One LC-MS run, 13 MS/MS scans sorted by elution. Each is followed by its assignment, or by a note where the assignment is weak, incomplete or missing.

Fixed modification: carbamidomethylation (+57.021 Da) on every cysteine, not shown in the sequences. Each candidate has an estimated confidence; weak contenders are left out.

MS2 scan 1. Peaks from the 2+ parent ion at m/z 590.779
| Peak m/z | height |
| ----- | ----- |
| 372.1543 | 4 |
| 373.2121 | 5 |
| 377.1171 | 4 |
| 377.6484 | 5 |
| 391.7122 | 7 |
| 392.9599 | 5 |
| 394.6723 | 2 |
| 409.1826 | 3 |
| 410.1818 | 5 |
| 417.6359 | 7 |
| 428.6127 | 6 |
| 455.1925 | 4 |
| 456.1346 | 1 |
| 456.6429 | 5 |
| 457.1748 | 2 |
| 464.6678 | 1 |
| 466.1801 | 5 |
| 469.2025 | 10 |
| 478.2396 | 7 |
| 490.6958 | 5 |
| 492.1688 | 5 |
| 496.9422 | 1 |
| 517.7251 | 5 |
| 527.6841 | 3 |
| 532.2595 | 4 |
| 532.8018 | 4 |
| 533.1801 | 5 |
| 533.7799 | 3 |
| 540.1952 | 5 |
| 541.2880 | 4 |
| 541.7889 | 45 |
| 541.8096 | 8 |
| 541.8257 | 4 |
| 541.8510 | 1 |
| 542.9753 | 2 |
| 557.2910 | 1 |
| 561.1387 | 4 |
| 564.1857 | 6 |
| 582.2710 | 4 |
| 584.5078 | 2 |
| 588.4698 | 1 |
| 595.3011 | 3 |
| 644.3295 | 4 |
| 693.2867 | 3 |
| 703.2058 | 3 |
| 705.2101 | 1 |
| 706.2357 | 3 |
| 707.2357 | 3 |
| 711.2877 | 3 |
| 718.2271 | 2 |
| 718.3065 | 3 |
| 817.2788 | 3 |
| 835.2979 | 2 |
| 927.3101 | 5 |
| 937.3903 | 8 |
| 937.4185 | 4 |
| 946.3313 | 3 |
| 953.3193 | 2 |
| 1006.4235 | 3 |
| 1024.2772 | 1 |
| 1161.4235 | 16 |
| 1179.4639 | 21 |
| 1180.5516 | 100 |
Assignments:
y3 +EPK	373.2121
y5 +SP	557.2910
y6 +S	644.3295
b6	711.2877
b8 +PE	937.3903
b8++	469.2025
b9++ +P	517.7251
y7-H2O++	391.7122
y9-H2O	1006.4235
b6-H2O	693.2867
parent-H3PO4++	541.7889
parent-NH3++	582.2710
parent	1180.5516
Ranking:
#1 RGS(+79.97)RSSPEPK, 85%
#2 RGSRS(+79.97)SPEPK, 10%
The fragments leave the site open.
Molecular formula: C44H78N17O19P
Share of listed intensity explained: 49%
Bond coverage: 6 of 9
Order not fixed by the main ion series: R1-R4

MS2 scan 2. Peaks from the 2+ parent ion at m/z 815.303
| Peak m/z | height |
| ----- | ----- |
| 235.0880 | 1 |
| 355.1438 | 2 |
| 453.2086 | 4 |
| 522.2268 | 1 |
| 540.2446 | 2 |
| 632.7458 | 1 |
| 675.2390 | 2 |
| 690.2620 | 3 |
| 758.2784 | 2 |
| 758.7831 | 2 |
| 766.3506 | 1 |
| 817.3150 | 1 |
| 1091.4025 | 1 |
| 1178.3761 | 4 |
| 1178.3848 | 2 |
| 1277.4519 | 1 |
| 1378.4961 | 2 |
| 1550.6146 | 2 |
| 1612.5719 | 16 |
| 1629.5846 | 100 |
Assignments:
y9++	632.7458
y10++ +D	690.2620
Ranking:
#1 YSDVHNCSY(+79.97)NYK, 25%
#2 YSDVHNCS(+79.97)YNYK, 20%
#3 YSDVHNCSYNY(+79.97)K, 15%
The fragments leave the site open.

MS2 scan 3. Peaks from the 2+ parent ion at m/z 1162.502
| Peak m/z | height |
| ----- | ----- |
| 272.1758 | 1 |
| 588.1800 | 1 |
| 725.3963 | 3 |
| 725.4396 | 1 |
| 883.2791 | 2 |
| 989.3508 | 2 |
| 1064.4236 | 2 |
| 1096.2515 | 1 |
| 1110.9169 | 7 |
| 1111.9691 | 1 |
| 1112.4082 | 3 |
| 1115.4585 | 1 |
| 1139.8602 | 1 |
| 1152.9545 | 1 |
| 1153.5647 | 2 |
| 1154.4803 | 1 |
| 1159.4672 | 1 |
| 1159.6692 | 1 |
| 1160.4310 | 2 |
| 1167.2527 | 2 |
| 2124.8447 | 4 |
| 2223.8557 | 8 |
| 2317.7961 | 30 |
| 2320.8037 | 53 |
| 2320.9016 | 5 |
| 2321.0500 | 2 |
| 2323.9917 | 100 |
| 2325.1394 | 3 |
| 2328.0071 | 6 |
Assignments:
y2 +PR	272.1758
b6	725.3963
parent	2323.9917
Ranking:
#1 VRKPEDPEECPEEVY(+79.97)DPR, 60%

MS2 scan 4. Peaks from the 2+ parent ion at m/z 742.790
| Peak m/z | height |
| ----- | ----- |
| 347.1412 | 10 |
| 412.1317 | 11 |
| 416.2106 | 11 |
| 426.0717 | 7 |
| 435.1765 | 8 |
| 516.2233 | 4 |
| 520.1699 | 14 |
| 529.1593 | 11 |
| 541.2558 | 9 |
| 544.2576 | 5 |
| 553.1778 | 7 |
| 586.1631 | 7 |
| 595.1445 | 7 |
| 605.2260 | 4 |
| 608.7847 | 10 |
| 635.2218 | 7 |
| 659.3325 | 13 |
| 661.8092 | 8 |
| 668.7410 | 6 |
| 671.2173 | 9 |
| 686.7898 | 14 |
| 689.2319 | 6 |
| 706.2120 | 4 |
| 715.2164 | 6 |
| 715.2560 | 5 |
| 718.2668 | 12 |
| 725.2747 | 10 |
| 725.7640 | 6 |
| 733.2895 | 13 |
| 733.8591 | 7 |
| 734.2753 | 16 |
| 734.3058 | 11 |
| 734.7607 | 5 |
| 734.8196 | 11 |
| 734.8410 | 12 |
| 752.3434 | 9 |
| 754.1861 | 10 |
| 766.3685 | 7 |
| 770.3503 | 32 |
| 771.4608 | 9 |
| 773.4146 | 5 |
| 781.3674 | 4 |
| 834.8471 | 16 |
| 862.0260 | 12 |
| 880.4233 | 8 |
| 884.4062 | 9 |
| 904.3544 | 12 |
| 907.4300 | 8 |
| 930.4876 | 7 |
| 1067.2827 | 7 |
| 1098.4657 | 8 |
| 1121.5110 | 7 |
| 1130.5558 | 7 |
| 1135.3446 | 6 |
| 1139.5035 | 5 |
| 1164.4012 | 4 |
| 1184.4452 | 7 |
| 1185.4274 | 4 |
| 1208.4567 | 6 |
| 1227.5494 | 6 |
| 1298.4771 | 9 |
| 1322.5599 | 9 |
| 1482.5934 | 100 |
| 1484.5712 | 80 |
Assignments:
y4	544.2576
y6 +PE	770.3503
y7 +N	884.4062
y9 +GY(+79.97)	1184.4452
y10 +N	1298.4771
b5	715.2164
y6-H2O	752.3434
parent-NH3++	734.2753
parent	1484.5712
Ranking:
#1 WNGY(+79.97)NPEEHMK, 90%
Molecular formula: C62H86N17O22PS
Share of listed intensity explained: 24%
Bond coverage: 5 of 10
Order not fixed by the main ion series: G3-Y4, P6-E7, E8-K11

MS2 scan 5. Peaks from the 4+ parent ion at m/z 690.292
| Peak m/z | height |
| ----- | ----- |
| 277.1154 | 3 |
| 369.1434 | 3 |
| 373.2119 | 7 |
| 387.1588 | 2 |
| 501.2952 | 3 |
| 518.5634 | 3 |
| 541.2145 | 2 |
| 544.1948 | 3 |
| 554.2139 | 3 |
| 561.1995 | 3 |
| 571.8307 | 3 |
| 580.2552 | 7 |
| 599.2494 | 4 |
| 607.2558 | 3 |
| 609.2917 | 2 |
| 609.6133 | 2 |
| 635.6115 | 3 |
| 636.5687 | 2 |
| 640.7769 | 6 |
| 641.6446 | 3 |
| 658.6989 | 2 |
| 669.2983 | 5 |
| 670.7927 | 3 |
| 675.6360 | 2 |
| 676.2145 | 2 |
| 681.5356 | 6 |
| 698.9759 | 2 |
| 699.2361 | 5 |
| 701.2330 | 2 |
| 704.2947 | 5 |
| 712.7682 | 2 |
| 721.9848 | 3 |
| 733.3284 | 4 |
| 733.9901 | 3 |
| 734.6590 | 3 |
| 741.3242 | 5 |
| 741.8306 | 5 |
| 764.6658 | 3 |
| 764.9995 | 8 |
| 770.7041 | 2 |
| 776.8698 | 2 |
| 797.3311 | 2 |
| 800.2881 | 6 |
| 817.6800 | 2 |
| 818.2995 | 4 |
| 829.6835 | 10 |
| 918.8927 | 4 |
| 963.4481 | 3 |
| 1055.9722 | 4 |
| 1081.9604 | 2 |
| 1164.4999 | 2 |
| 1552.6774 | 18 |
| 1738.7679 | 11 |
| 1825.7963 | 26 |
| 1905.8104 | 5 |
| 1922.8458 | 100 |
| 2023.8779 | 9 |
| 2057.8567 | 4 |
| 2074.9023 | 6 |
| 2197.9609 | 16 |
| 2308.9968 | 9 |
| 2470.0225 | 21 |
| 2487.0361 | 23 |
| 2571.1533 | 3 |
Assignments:
y3 +PEK	373.2119
y4 +K	501.2952
y12++	741.3242
y13 +A	1552.6774
y14 +W	1738.7679
y14+++	580.2552
y15 +S	1825.7963
y16 +P	1922.8458
y17 +T	2023.8779
y18++ +S	1055.9722
y19 +S	2197.9609
y19+++	733.3284
y21 +CE	2487.0361
y21+++	829.6835
b5	561.1995
y16-NH3	1905.8104
y20-H2O	2308.9968
y21-NH3	2470.0225
b8-H2O	818.2995
y12++ isotope	741.8306
Ranking:
#1 EAACESSTPSWASDHNY(+79.97)NAVKPEK, 90%
Molecular formula: C113H169N32O45PS
Share of listed intensity explained: 67%
Bond coverage: 11 of 23
Order not fixed by the main ion series: E1-A3, C4-E5, S13-V20, P22-K24

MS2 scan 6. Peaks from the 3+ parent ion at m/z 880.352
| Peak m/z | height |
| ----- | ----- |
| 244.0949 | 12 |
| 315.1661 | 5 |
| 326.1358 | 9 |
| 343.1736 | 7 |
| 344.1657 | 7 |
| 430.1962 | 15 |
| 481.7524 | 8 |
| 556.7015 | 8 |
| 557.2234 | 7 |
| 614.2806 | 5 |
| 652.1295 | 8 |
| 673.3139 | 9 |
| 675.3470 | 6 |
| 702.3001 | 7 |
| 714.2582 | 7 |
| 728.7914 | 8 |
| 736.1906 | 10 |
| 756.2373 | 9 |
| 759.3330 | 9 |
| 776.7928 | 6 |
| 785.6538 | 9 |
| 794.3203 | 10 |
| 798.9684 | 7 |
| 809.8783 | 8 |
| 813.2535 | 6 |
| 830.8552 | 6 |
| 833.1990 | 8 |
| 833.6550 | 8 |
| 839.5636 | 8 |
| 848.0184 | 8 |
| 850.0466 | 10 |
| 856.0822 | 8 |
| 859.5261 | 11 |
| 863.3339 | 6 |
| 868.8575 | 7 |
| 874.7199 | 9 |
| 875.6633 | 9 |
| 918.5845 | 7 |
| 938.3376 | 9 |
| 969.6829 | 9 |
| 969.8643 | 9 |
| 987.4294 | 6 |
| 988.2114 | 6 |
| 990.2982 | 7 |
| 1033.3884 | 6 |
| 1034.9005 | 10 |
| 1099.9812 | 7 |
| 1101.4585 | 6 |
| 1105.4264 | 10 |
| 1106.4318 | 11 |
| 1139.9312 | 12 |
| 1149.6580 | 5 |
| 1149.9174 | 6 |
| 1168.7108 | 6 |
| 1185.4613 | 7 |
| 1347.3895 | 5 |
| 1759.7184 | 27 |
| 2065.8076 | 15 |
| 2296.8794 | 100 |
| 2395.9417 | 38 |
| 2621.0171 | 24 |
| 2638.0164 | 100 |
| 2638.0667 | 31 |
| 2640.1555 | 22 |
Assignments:
y17	2065.8076
y17++	1033.3884
y19++ +GS	1105.4264
y20 +S	2296.8794
y21 +V	2395.9417
b2 +DQ	244.0949
b4 +VS	430.1962
b8	702.3001
y6-H2O	759.3330
y20-H2O++	1139.9312
b3-NH3	326.1358
b6-NH3	557.2234
a3	315.1661
Ranking:
#1 DQVSGSGANNTEWDTGY(+79.97)DSDERR, 45%
#2 DQVSGSGANNTEWDTGYDS(+79.97)DERR, 10%
The fragments leave the site open.

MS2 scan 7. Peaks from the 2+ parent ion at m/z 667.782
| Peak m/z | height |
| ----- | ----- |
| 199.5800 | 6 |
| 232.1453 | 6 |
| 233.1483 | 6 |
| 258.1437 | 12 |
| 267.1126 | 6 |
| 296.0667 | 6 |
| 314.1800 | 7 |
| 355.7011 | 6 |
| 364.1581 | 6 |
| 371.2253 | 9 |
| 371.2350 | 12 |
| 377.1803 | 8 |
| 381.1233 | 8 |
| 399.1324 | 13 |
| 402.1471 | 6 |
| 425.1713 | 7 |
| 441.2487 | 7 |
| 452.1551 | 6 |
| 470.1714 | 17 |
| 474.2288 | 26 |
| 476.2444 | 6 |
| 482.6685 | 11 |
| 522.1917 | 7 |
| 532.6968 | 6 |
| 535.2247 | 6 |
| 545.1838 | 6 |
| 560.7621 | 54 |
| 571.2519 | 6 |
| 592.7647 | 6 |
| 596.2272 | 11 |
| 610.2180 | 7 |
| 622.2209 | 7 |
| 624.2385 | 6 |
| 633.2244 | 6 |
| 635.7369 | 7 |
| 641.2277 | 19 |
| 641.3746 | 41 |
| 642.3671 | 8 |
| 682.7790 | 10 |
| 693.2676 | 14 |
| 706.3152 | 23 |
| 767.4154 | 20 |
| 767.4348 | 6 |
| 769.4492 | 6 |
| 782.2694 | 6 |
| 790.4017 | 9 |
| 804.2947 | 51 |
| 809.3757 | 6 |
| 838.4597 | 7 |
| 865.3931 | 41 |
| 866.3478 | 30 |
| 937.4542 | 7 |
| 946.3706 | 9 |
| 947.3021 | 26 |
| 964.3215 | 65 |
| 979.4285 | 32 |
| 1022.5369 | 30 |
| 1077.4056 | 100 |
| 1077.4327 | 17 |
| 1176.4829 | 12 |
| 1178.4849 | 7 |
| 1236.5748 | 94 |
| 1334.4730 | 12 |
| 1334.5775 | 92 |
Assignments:
y3 +SDR	377.1803
y4 +P	474.2288
y5 +S(+79.97)	641.2277
y6 +Y	804.2947
y7 +C	964.3215
y7++	482.6685
y8 +L	1077.4056
y9 +V	1176.4829
b3 +SAV	258.1437
b4 +L	371.2253
y6-H3PO4	706.3152
y7-H3PO4	866.3478
y7-NH3	947.3021
y8-H3PO4	979.4285
Ranking:
#1 SAVLCYS(+79.97)PSDR, 99%
Molecular formula: C52H84N15O22PS
Share of listed intensity explained: 38%
Bond coverage: 7 of 10
Order not fixed by the main ion series: S1-A2, S9-R11

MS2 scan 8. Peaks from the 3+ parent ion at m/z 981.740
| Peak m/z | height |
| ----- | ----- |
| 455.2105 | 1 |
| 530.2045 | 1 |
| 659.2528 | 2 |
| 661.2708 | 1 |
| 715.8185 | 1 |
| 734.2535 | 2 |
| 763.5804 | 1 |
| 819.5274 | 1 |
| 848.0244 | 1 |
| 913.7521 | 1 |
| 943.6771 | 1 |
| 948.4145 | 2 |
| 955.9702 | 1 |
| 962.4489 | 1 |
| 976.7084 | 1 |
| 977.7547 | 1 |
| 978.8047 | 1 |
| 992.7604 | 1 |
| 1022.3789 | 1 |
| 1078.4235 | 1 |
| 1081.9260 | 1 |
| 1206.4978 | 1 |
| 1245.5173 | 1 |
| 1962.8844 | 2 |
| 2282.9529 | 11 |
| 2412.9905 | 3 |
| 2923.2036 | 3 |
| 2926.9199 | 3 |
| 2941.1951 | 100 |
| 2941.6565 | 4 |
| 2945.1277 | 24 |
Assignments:
y10	962.4489
y22++	1081.9260
b4	455.2105
y12-NH3++	659.2528
Ranking:
#1 EVPEPGTAASGPGEGEGSEY(+79.97)GASGEDALSR, 50%

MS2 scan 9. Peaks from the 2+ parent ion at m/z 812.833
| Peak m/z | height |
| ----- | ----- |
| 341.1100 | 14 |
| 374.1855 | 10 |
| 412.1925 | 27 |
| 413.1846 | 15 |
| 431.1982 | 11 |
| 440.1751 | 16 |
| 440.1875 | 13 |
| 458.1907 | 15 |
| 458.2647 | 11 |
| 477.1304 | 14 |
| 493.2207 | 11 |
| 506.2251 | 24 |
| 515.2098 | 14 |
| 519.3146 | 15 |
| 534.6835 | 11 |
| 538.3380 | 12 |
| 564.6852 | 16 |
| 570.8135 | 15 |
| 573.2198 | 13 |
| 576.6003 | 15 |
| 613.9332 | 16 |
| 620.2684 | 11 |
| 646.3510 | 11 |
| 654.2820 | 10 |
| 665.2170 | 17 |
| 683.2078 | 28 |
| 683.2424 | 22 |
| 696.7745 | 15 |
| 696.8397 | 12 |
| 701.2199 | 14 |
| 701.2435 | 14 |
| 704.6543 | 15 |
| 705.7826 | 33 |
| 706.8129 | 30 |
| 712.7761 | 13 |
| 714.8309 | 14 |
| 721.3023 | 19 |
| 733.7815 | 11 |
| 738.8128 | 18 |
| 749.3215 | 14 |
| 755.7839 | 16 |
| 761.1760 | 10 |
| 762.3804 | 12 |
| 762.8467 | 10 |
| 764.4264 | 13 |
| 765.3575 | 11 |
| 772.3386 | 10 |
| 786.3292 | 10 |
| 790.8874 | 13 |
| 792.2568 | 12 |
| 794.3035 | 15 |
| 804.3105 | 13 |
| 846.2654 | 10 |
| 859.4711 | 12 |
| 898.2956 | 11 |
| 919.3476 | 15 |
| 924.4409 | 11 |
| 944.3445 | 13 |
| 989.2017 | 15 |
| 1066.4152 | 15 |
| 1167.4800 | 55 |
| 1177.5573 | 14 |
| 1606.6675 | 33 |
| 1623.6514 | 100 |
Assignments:
y6	804.3105
y12++	705.7826
b5	506.2251
b6 +N	620.2684
y12-H2O++	696.7745
Ranking:
#1 DVFGSNSNPY(+79.97)MGTR, 50%
#2 DVFGSNSNPYMGT(+79.97)R, 25%
#3 EGDGVY(+79.97)YNELETR, 10%

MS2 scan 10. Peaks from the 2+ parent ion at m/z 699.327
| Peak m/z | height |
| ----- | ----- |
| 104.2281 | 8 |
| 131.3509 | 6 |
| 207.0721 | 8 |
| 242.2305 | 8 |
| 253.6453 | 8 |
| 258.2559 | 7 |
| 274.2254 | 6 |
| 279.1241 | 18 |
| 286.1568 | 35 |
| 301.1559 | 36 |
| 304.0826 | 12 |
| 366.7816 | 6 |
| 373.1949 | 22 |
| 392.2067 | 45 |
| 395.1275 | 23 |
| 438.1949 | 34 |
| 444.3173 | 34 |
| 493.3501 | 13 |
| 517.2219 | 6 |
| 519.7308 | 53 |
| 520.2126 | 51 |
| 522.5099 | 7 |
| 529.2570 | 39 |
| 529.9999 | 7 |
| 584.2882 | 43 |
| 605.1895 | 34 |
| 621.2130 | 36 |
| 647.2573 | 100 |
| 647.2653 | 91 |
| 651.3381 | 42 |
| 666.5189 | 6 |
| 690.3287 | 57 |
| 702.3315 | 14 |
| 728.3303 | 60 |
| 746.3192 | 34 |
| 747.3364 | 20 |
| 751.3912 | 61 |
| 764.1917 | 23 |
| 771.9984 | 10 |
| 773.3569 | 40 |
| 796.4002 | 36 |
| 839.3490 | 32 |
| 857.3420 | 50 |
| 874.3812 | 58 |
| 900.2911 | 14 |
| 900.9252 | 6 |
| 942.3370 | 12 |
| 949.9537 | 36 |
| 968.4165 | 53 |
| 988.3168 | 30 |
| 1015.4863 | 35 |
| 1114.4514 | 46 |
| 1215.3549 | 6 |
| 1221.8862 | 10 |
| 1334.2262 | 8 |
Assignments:
y4	647.2573
y5 +V	746.3192
y6 +Q	874.3812
b7	751.3912
y6-NH3	857.3420
parent-H2O++	690.3287
Ranking:
#1 (-17.03)-QLVAEQVTY(+79.97)QR, 90%
Molecular formula: C58H93N16O22P
Share of listed intensity explained: 23%
Bond coverage: 3 of 10
Order not fixed by the main ion series: Q1-E5, T8-R11

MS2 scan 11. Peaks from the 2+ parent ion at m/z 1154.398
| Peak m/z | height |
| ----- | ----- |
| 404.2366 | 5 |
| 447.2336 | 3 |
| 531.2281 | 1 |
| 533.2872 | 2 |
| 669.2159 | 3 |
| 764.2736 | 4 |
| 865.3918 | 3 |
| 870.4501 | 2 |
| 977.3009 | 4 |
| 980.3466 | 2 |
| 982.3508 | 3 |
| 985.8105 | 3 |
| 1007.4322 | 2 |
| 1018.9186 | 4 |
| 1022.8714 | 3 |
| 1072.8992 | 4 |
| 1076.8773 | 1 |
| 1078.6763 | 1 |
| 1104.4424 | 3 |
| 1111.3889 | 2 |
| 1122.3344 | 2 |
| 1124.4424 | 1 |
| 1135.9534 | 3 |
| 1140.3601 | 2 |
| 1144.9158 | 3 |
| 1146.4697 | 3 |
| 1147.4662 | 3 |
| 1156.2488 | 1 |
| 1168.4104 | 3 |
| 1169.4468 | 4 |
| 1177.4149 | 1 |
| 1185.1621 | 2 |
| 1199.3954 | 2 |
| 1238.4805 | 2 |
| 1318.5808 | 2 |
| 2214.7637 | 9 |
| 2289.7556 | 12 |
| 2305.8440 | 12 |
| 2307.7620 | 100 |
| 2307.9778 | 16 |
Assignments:
y8	980.3466
y9 +M	1111.3889
y10 +G	1168.4104
b6	669.2159
b9 +LDY(+79.97)	1140.3601
b9-H2O	1122.3344
parent	2307.7620
Ranking:
#1 SMGYDDLDY(+79.97)GMMSDY(+79.97)GTAR, 20%
#2 SMGY(+79.97)DDLDYGMMSDY(+79.97)GTAR, 10%
#3 SMGYDDLDY(+79.97)GMMS(+79.97)DYGTAR, 10%
#4 SMGYDDLDY(+79.97)GMMSDYGT(+79.97)AR, 5%
The fragments leave the site open.

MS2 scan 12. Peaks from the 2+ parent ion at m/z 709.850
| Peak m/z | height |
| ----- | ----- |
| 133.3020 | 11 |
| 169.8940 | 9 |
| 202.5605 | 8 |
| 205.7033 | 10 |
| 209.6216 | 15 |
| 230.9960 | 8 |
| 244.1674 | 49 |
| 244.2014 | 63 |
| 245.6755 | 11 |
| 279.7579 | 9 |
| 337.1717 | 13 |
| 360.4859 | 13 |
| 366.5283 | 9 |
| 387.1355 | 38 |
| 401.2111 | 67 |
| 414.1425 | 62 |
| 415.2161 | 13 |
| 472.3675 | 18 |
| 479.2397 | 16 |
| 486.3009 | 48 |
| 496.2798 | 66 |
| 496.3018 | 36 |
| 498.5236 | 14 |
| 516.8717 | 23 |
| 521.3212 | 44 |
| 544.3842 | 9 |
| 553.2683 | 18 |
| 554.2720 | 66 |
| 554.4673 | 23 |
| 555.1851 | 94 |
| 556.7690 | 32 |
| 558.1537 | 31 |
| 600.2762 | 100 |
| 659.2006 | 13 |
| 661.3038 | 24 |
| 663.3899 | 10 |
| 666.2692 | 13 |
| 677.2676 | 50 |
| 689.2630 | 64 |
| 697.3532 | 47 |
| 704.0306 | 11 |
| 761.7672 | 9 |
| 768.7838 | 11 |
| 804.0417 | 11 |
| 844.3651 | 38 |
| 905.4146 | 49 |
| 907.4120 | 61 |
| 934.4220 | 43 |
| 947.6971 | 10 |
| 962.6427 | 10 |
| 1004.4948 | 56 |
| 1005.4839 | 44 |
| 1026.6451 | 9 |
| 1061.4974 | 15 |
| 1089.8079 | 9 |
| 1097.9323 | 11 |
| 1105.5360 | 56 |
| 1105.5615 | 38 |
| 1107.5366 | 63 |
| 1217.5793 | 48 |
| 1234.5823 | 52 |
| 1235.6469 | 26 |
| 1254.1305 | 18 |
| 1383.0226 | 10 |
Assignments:
y2 +PK	244.1674
y4 +Y(+79.97)L	600.2762
y7 +YAA	905.4146
y8 +V	1004.4948
y9 +T	1105.5360
y9++	553.2683
y10 +E	1234.5823
b4	415.2161
b5-H2O	496.2798
Ranking:
#1 AIETVYAAY(+79.97)LPK, 85%
#2 AIETVY(+79.97)AAYLPK, 10%
The fragments leave the site open.
Molecular formula: C64H100N13O21P
Share of listed intensity explained: 23%
Bond coverage: 6 of 11
Order not fixed by the main ion series: A1-I2, Y6-A8, Y9-L10, P11-K12

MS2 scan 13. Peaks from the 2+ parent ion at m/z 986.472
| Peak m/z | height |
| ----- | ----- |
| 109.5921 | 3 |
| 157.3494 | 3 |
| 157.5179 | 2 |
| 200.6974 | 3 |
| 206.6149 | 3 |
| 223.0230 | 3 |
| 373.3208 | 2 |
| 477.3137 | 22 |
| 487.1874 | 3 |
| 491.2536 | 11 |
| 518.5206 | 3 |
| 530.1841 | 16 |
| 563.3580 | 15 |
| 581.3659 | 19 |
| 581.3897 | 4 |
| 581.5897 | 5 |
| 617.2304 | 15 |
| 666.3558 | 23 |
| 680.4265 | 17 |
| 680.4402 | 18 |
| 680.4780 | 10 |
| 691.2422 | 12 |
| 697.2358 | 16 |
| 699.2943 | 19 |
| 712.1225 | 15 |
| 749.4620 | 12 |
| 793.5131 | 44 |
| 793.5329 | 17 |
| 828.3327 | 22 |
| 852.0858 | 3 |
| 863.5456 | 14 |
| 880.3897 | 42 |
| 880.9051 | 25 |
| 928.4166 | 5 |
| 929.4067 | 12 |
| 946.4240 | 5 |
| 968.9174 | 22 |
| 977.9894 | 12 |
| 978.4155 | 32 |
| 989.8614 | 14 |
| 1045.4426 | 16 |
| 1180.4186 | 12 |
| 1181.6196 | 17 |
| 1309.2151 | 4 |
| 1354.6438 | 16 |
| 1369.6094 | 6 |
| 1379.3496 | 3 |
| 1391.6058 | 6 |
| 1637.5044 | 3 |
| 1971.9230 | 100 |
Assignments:
y4	491.2536
y15++	880.3897
b6	581.3659
b7 +V	680.4402
b8 +I	793.5131
y16-NH3++	928.4166
b6-H2O	563.3580
parent	1971.9230
Ranking:
#1 VLPASLVIS(+79.97)DDYQTENK, 45%
#2 VLPASLVISDDY(+79.97)QTENK, 40%
The fragments leave the site open.

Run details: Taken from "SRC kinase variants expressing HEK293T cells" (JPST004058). Sample: Homo sapiens. Conditions of this sample: strain: HEK293T; material: cell lysate; extract: TiO2 phosphopeptide enrichment. Protein cleavage by trypsin.